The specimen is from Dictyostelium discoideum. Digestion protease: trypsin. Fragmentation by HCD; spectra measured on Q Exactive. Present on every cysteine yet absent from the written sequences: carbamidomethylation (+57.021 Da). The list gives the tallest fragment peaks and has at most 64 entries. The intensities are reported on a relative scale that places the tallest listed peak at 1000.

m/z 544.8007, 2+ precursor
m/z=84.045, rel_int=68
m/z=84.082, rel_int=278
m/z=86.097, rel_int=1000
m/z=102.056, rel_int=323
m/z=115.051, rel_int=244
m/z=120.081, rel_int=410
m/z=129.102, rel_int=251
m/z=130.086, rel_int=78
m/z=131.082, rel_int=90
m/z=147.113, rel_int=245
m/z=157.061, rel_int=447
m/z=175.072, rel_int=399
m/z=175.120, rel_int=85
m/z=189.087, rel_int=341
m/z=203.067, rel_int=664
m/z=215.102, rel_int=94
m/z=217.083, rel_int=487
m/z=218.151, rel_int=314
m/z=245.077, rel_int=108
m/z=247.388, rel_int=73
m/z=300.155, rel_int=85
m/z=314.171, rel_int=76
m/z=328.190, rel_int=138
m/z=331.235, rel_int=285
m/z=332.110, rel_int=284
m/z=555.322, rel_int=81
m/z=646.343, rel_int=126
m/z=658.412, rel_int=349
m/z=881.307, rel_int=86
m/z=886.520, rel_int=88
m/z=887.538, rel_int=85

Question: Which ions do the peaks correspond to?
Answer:
86.097,immonium L/I
203.067,b2
217.083,internal DE-CO
175.072,a2
658.412,y6
102.056,immonium E
218.151,y2
331.235,y3
332.110,b3
84.082,immonium K-NH3
129.102,y1-H2O
147.113,y1
328.190,internal DVI
245.077,internal DE
215.102,internal VD
886.520,y8
130.086,y1-NH3
314.171,internal VDV
84.045,immonium E-H2O

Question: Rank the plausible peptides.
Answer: SDEVDVILAK (0.99)